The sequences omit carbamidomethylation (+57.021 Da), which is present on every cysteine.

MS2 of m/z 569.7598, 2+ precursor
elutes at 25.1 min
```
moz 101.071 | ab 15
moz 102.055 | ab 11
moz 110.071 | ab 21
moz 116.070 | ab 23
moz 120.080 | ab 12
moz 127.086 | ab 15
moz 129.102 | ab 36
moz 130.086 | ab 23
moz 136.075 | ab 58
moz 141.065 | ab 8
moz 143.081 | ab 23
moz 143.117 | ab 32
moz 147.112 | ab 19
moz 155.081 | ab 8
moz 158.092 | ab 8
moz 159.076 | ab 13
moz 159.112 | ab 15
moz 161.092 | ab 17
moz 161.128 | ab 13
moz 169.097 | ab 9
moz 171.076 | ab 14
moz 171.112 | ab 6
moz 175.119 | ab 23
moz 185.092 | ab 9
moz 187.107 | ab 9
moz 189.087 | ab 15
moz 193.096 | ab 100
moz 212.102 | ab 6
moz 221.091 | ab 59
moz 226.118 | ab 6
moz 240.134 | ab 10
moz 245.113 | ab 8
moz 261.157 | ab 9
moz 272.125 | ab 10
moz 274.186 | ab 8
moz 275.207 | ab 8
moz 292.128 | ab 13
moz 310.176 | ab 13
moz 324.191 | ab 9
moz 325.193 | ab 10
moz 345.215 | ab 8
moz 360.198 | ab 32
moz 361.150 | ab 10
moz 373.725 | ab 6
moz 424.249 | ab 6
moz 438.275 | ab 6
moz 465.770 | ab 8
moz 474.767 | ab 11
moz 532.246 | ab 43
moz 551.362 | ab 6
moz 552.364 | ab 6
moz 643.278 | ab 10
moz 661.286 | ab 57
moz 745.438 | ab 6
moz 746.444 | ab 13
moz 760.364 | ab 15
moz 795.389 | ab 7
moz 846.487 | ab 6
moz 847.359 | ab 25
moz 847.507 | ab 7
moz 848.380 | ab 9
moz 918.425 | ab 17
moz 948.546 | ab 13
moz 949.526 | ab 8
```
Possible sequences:
  GYASVEGDANR (confidence 99%)
PTMs: none
Elemental formula: C46H71N15O19
Calculated mass: 1137.5051 Da
Error: -0.0 ppm
Bonds covered: 6 of 10
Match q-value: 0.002
Observed mass: 1137.505 Da
Ions assigned: 102.055 imm(E), 136.075 imm(Y), 141.065 AS-H2O internal, 158.092 y(1)-NH3, 159.076 AS internal, 159.112 SV-CO internal, 169.097 SV-H2O internal, 175.119 y(1), 187.107 SV internal, 193.096 a(2), 221.091 b(2), 292.128 b(3), 360.198 y(3), 361.150 b(4)-H2O, 532.246 y(5), 643.278 y(6)-H2O, 661.286 y(6), 918.425 y(9)

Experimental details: The peptides come from proteins digested with trypsin. Instrument: Q Exactive (fragmentation by HCD).